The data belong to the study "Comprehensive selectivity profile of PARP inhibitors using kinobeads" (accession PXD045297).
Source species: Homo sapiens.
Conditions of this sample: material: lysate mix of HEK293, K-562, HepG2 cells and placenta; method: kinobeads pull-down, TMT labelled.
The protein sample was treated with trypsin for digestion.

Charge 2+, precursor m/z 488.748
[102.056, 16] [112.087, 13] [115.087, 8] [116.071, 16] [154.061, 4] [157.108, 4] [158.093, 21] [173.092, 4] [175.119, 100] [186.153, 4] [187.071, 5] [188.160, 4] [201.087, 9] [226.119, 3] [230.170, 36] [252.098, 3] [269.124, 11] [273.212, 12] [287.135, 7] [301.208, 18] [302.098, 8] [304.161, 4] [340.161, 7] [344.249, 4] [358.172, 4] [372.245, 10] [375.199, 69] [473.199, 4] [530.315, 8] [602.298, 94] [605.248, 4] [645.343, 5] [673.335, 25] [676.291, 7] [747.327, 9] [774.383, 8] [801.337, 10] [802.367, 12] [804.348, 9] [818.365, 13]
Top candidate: (tmt)-AADDAER
Match confidence: highly likely
Modified residues: a TMT 6/10/11-plex tag on the N-terminus; Calculated mass: 975.4824 Da; Bonds covered: 5 of 6; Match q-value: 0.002; From protein: Casein kinase I isoform delta (CSNK1D, P48730); Organism: Homo sapiens; Observed mass: 975.481 Da
Annotated peaks:
- y1, 175.12
- y2, 304.16
- y3, 375.20
- y5, 605.25
- y6, 676.29
- b1, 301.21
- b2, 372.25
- b4, 602.30
- b5, 673.34
- y1-H2O, 157.11
- y1-NH3, 158.09
- y2-NH3, 287.14
- y3-NH3, 358.17
- y4-NH3, 473.20
- a1, 273.21
- a2, 344.25
- a5, 645.34
- int(AE-CO), 173.09
- int(AD), 187.07
- int(AE), 201.09
- int(ADD), 302.10
- imm. E, 102.06
- imm. R-NH3, 112.09
- whole tag, 230.17